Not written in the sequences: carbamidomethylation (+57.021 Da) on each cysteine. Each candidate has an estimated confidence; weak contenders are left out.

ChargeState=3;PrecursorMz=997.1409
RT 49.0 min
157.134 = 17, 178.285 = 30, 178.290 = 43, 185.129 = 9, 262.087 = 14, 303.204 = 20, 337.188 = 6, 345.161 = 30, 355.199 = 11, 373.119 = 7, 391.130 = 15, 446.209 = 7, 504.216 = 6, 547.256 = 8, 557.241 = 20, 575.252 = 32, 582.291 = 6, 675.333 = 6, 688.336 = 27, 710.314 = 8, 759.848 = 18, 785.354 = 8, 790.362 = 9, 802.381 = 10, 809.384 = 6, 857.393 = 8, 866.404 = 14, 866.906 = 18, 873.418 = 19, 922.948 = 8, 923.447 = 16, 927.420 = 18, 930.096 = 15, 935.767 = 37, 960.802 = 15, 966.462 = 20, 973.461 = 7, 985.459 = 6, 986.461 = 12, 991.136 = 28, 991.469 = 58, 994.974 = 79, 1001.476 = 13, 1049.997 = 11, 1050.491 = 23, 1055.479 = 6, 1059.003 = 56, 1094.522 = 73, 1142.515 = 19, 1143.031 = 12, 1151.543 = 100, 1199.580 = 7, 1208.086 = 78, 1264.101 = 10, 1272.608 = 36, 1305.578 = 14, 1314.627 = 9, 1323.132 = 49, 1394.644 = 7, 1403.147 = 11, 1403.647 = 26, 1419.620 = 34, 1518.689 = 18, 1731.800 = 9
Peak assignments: y3 = 303.204, y6 = 675.333, y7 = 790.362, y8 = 927.420, y9 = 1055.479, y10 = 1142.515, y11 = 1305.578, y12 = 1419.620, y12^2 = 710.314, y13 = 1518.689, y13^2 = 759.848, y14^2 = 809.384, y15 = 1731.800, y15^2 = 866.404, y16^2 = 922.948, y17^2 = 966.462, y18^2 = 994.974, y19^2 = 1059.003, y20^2 = 1094.522, y21^2 = 1151.543, y22^2 = 1208.086, y23^2 = 1272.608, y24^2 = 1323.132, y25^2 = 1403.147, y25^3 = 935.767, y26^3 = 973.461, b2 = 185.129, b3 = 345.161, b4 = 446.209, b5 = 575.252, b6 = 688.336, b7 = 802.381, b8 = 873.418, b9 = 1001.476, y15-H2O^2 = 857.393, y18-NH3^2 = 986.461, y19-H2O^2 = 1049.997, y19-NH3^2 = 1050.491, y21-NH3^2 = 1143.031, y22-NH3^2 = 1199.580, y23-NH3^2 = 1264.101, y24-NH3^2 = 1314.627, y25-NH3^2 = 1394.644, b5-H2O = 557.241, b7-NH3 = 785.354, a2 = 157.134, a5 = 547.256, precursor-H2O^3 = 991.136, precursor-NH3^3 = 991.469, int(CT) = 262.087, int(CTE-H2O) = 373.119, int(CTE) = 391.130, int(LCTE) = 504.216, y15^2 isotope = 866.906, y16^2 isotope = 923.447, y25^2 isotope = 1403.647
Assignment: ALCTELNAQGSINVVNYSQHDEQDGVK
Chance of being right: 0.99
Not ruled out: none
Elemental formula: C124H197N37O47S | Matched intensity: 90% | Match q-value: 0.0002 | Protein: Glycine cleavage system transcriptional repressor (gcvR, P0A9I3) | Residues: 164-190 | Taxon: Escherichia coli | Neutral mass: 2988.401 Da | Order not shown by the fragments: E22-D24, G25-K27

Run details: The specimen is from Escherichia coli. Conditions of this sample: fraction: peptide SEC fraction 8. Proteolysis was carried out with trypsin. These are HCD spectra acquired on Orbitrap Fusion Lumos.